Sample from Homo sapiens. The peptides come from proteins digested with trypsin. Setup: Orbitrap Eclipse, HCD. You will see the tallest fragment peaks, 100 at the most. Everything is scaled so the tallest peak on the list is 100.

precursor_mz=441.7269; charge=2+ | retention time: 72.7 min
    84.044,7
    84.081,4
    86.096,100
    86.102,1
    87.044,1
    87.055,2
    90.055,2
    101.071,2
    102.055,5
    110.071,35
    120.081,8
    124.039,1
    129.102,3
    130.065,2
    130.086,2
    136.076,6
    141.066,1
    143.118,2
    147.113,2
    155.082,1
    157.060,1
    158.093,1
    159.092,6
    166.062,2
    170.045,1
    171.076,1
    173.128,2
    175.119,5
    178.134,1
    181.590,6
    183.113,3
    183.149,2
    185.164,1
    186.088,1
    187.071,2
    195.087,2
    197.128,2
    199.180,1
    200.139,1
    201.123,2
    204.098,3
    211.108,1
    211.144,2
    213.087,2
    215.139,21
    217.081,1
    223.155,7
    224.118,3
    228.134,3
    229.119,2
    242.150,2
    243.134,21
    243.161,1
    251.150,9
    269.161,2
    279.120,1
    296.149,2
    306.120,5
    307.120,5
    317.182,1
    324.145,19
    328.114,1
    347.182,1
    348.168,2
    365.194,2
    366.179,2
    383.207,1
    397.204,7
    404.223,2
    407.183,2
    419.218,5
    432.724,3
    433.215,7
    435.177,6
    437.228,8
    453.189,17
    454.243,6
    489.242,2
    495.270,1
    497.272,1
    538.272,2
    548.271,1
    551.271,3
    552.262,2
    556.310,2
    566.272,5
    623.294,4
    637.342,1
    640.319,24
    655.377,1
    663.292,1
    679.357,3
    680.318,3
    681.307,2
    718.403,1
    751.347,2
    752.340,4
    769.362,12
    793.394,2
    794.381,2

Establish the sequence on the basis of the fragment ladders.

A neutral mass of 881.439 Da follows from the precursor at m/z 441.7269 with charge 2+.

y ladder, starting at 19.018 for water plus a proton, read from the C-terminus:
y1 90.055: +71.037 = A
y2 204.098: +114.043 = N
y3 317.182: +113.084 = L/I
y4 454.243: +137.061 = H
y5 640.319: +186.076 = W
y6 769.362: +129.043 = E
From the final y ion to the full peptide (MH+): 113.08 = L/I

Reading from the N-terminal end, the b series starts at a proton (1.007):
b2 243.134: +242.127 = a gap that could be E + L/I, or K + N
b4 566.272: +323.138 = a gap that could be H + W
b5 679.357: +113.085 = L/I
b6 793.394: +114.037 = N
What remains between the final b ion and the whole peptide (MH+, less water)? 71.04 = A

The matched sequence, IEWHLNA, has a theoretical mass of 881.440 Da. Caveat: nothing in these steps tells L from I.

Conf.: 99%
Peak annotations:
84.044	imm E-H2O
86.096	imm L/I
87.055	imm N
90.055	y1+
102.055	imm E
110.071	imm H
159.092	imm W
186.088	y2-H2O+
187.071	y2-NH3+
200.139	internal-LN-CO
204.098	y2+
215.139	a2+
223.155	internal-HL-CO
228.134	internal-LN
243.134	b2+
251.150	internal-HL
296.149	internal-WH-CO
317.182	y3+
324.145	internal-WH
365.194	internal-HLN
397.204	b6++
432.724	parent-H2O++
433.215	parent-NH3++
435.177	internal-EWH-H2O
437.228	internal-WHL
453.189	internal-EWH
454.243	y4+
551.271	internal-WHLN
566.272	b4+
623.294	y5-NH3+
640.319	y5+
679.357	b5+
751.347	y6-H2O+
752.340	y6-NH3+
769.362	y6+
793.394	b6+